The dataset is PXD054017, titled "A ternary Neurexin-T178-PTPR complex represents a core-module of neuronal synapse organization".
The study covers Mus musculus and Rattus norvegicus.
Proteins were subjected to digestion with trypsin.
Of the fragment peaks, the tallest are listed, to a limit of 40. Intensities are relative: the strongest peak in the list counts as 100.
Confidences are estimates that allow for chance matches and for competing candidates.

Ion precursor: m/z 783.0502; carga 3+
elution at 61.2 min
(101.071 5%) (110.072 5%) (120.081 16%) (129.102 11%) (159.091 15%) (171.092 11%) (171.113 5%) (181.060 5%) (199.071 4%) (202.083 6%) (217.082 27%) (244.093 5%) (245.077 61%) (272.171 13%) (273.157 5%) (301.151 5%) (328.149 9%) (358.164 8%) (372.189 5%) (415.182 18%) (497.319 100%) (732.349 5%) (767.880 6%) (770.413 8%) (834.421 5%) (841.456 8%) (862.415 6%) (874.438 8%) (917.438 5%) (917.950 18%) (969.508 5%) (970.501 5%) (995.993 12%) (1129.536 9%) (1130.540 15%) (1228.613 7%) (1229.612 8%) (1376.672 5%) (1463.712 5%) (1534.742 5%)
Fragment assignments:
| m/z | ion |
|---|---|
| 272.17 | y2 +PR |
| 497.32 | y4 +PK |
| 770.41 | y7 +TGD |
| 841.46 | y8 +A |
| 970.50 | y9 +Q[Deamidated] |
| 1130.54 | y10 +C[Carbamidomethyl] |
| 1229.61 | y11 +V |
| 1376.67 | y12 +F |
| 1463.71 | y13 +S |
| 732.35 | y13 2+ |
| 1534.74 | y14 +A |
| 767.88 | y14 2+ |
| 874.44 | y17 2+ +GGV |
| 917.95 | y18 2+ +S |
| 995.99 | y20 2+ +GV |
| 244.09 | b2 +DQ |
| 171.11 | int IG |
| 202.08 | int SGG |
| 301.15 | int GVSG |
| 101.07 | Imm-Q |
| 120.08 | Imm-F |
Best candidate: DQIGVSGGVASFVC[Carbamidomethyl]Q[Deamidated]ATGDPKPR
Posterior probability: 75%
Could also be: DQ[Deamidated]IGVSGGVASFVC[Carbamidomethyl]QATGDPKPR (5%)
Measured neutral mass: 2346.129 Da